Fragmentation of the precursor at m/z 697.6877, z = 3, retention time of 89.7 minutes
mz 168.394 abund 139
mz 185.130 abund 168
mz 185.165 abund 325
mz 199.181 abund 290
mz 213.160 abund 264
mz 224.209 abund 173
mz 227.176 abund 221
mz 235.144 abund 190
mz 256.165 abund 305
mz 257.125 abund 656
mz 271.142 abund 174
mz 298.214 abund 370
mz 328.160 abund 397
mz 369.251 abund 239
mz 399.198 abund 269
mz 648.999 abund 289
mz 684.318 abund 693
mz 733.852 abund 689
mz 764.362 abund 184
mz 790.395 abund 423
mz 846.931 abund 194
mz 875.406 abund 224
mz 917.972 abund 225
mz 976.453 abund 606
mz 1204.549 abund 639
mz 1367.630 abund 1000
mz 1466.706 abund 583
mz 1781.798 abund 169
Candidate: GAQAAIIVYDITNHESFNK
Posterior probability: 99%
Alternative assignments: none
Modified residues: none; Cleavages seen: 8 of 18; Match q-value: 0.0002; Order taken from the database: G1-Q3, Y9-I11, N13-K19
Fragment ions: 875.406 y7; 976.453 y8; 1367.630 y11; 684.318 y11^2; 1466.706 y12; 733.852 y12^2; 790.395 y13^2; 846.931 y14^2; 917.972 y16^2; 257.125 b3; 328.160 b4; 399.198 b5; 185.130 AI internal; 185.165 IV-CO internal; 199.181 II-CO internal; 213.160 IV internal; 227.176 II internal; 256.165 AAI internal; 271.142 AQA internal; 298.214 AII internal; 369.251 AAII internal

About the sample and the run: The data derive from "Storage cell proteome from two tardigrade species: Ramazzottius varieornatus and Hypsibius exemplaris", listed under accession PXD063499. Organisms in this study: Ramazzottius varieornatus and Hypsibius exemplaris. Conditions of this sample: material: storage cells; treatment: starved 48 h. Proteins were subjected to digestion with trypsin. Instrument = Orbitrap Exploris 480; fragmentation = HCD.